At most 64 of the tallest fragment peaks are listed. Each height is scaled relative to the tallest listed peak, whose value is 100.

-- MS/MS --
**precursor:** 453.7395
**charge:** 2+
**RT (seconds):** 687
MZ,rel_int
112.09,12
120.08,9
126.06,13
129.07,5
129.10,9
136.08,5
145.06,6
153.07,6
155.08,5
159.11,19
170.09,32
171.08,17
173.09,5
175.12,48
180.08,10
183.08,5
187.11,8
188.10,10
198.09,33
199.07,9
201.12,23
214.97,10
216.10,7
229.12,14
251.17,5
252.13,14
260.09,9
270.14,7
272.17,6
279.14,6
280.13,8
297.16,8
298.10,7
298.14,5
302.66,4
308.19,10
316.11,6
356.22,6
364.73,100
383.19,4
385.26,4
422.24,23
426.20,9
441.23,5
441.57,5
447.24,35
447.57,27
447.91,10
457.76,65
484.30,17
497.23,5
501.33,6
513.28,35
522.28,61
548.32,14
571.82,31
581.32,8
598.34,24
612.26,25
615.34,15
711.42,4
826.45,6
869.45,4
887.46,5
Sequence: SGDVYIPR
Probability correct: 0.90
Precursor error: +4.1 ppm; Matched intensity: 11%; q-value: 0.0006; Neutral mass: 905.464 Da
Annotation: 112.09 (immonium R-NH3), 136.08 (immonium Y), 145.06 (b(2)), 175.12 (y(1)), 260.09 (b(3)), 272.17 (y(2)), 385.26 (y(3)), 548.32 (y(4))

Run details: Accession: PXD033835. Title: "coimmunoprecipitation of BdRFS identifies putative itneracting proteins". This sample is of Brachypodium distachyon origin. Digestion: trypsin. Fragment spectra were generated by HCD and measured on Q Exactive HF.